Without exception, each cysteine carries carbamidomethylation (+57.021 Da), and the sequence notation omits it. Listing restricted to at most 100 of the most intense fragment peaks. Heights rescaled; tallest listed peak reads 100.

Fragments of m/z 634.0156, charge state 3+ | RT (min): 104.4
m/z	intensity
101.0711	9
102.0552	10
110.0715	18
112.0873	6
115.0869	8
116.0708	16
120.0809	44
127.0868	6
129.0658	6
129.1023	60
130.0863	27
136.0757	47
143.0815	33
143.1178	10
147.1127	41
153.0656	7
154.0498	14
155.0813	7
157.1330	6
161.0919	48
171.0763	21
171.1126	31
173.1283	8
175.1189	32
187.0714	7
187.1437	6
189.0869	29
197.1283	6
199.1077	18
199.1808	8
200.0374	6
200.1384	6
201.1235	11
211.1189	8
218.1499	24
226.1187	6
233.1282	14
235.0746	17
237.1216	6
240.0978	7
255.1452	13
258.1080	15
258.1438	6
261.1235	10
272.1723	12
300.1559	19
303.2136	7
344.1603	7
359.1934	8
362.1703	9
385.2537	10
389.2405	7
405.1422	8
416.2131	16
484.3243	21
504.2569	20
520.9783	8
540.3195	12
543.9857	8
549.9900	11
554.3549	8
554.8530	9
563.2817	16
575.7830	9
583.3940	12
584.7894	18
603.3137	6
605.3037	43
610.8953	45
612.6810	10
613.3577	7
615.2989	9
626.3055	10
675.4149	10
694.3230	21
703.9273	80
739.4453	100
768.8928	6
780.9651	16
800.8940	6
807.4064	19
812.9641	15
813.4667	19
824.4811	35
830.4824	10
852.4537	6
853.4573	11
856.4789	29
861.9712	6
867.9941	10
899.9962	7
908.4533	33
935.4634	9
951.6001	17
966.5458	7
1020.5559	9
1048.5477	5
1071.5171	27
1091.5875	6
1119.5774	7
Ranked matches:
1. TSSM[+15.9949]AGELRPASLVVLPR, near certain
PTMs: oxidation on M4; Formula: C81H142N24O26S; Intensity explained: 40%; Bond coverage: 14 of 17; Measured neutral mass: 1899.025 Da; Stretches of unproven order: P10-L13
Matched peaks: 102.06 -> imm. E; 112.09 -> imm. R-NH3; 161.09 -> a2; 171.08 -> b2-H2O; 175.12 -> y1; 189.09 -> b2; 255.15 -> y2-NH3; 258.11 -> b3-H2O; 272.17 -> y2; 300.16 -> internal-GEL; 385.25 -> y3; 405.14 -> b4-H2O; 484.32 -> y4; 554.35 -> y10++; 554.85 -> y10++ iso1; 583.39 -> y5; 610.90 -> y11++; 612.68 -> prec-CH4SO+++; 675.41 -> y12++; 703.93 -> y13++; 739.45 -> y14++; 780.97 -> y15-CH4SO++; 812.96 -> y15++; 813.47 -> y15++ iso1; 824.48 -> y16-CH4SO++; 856.48 -> y16++; 867.99 -> y17-CH4SO++; 900.00 -> y17++; 951.60 -> y9

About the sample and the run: The specimen is from Homo sapiens. Sample conditions: strain: primary erythroid progenitor (CFU-E) cells; material: whole cell lysate; clinical group: healthy donor; treatment: unstimulated, growth factor deprived; method: label-free LC-MS/MS, Q Exactive. Acquired with HCD fragmentation.